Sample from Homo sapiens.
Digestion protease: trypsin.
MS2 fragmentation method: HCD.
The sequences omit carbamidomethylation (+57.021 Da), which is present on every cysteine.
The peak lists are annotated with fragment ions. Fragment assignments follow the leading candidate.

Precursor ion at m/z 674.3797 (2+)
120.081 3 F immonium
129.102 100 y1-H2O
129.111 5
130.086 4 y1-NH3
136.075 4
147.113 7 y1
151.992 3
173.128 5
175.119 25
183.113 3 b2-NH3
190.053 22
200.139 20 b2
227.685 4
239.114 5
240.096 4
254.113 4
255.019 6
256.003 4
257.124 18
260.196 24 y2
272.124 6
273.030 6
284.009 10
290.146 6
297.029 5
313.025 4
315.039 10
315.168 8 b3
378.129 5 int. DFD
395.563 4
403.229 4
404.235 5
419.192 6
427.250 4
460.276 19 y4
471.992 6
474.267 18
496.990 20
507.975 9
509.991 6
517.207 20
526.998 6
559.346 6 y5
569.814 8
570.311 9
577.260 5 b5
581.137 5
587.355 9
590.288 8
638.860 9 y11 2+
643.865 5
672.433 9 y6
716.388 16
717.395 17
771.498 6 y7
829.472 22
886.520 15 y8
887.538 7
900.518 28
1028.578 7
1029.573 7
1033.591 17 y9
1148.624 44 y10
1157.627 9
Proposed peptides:
1. AKDFDVLVAELK [very high]
PTMs: none | Formula: C62H102N14O19 | Calculated monoisotopic mass: 1346.7446 Da | Precursor mass error: +0.2 ppm | Protein match: Ataxin-7-like protein 2 (ATXN7L2, Q5T6C5) | Protein's organism: Homo sapiens | Residues whose order the peaks leave open: A9-E10